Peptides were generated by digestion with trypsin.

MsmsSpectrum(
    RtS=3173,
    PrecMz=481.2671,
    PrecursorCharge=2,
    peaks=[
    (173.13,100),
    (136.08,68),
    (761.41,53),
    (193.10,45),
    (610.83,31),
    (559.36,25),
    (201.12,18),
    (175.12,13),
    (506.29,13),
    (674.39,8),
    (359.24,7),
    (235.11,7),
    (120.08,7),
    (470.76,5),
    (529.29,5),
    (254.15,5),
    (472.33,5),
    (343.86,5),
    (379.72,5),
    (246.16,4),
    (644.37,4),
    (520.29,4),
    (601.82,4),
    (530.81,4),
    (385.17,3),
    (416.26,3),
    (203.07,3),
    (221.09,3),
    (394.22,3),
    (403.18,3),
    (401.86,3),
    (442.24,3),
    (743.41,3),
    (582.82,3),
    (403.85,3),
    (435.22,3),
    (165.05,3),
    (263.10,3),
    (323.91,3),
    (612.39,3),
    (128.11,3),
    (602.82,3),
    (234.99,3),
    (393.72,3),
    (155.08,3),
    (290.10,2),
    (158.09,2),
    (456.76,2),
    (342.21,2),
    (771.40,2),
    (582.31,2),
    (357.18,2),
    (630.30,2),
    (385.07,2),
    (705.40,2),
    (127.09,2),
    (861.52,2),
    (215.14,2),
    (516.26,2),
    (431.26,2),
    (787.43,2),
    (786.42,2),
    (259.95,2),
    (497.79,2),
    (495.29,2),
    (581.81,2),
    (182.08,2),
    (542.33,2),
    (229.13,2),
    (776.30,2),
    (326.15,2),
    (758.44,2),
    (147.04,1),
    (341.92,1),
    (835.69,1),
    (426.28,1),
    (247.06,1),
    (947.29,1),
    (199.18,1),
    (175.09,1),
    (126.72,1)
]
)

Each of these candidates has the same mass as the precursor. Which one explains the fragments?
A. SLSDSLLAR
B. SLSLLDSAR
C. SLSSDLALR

A - SLSDSLLAR.

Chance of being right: 0.99
Annotation:
- y1, 175.12
- y2, 246.16
- y3, 359.24
- y4, 472.33
- y5, 559.36
- y6, 674.39
- y7, 761.41
- b2, 201.12
- b4, 403.18
- y1-NH3, 158.09
- y2-NH3, 229.13
- y3-NH3, 342.21
- y5-NH3, 542.33
- y7-H2O, 743.41
- b4-H2O, 385.17
- a2, 173.13
- SD internal, 203.07
- SDS internal, 290.10